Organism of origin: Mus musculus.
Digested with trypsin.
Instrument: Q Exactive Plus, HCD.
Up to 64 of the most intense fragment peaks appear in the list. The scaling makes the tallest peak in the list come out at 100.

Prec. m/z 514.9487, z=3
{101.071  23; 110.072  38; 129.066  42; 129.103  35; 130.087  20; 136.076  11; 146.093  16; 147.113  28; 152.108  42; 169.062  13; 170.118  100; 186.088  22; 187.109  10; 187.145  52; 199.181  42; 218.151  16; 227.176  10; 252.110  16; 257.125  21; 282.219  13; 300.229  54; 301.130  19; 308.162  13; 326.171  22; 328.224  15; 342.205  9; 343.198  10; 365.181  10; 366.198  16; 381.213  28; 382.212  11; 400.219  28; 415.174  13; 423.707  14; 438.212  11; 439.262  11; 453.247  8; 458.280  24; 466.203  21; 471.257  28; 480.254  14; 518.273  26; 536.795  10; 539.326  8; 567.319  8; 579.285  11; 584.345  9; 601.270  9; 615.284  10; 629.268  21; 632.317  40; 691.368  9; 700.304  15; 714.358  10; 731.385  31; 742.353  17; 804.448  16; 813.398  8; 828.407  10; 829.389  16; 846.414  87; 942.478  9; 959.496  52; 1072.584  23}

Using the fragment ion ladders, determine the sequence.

Neutral mass 1541.824 Da (precursor m/z 514.9487, 3+).

y series from the C-terminal end, starting value H2O + H+ (19.018):
y1 147.113: +128.095 = K
y2 218.151: +71.038 = A
y3 381.213: +163.062 = Y
y4 518.273: +137.060 = H
y5 632.317: +114.044 = N
y6 731.385: +99.068 = V
y7 846.414: +115.029 = D
y8 959.496: +113.082 = L/I
y9 1072.584: +113.088 = L/I
Between the last y ion and the whole peptide (MH+): 470.25 = a gap of unknown composition

b series, read from the N-terminus, starting from a proton (1.007):
b? 129.066: +128.059 = a gap that may be Q, or A + G (this step gives no order)
b? 257.125: +128.059 = Q
b? 471.257: +214.132 = a gap that may be L/I + T (this step gives no order)
b? 584.345: +113.088 = L/I

That gives <gap 128.059>Q<gap 214.132>LLDVNHYAK; these steps do not settle the rest. Each L may be isoleucine.

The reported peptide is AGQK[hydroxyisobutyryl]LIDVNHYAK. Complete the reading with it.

Gap 128.059 -> AG (128.059)
Gap 214.132 -> K[hydroxyisobutyryl] (214.132)
The peptide's calculated mass is 1541.820 Da.

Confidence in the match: fairly confident
Annotated peaks:
mz,ion
101.071,a_2
110.072,imm. H
129.066,b_2
129.103,y_1-H2O
130.087,y_1-NH3
136.076,imm. Y
147.113,y_1
186.088,internal GQ
199.181,internal LI-CO
218.151,y_2
227.176,internal LI
252.110,internal NH
257.125,b_3
300.229,internal K[hydroxyisobutyryl]L-CO
301.130,internal HY
328.224,internal K[hydroxyisobutyryl]L
342.205,internal LID
343.198,internal QK[hydroxyisobutyryl]
366.198,y_6++
381.213,y_3
400.219,internal GQK[hydroxyisobutyryl]
415.174,internal NHY
423.707,y_7++
453.247,b_4-H2O
466.203,internal DVNH
471.257,b_4
480.254,y_8++
518.273,y_4
536.795,y_9++
567.319,b_5-NH3
584.345,b_5
615.284,y_5-NH3
632.317,y_5
714.358,y_6-NH3
731.385,y_6
828.407,y_7-H2O
829.389,y_7-NH3
846.414,y_7
942.478,y_8-NH3
959.496,y_8
1072.584,y_9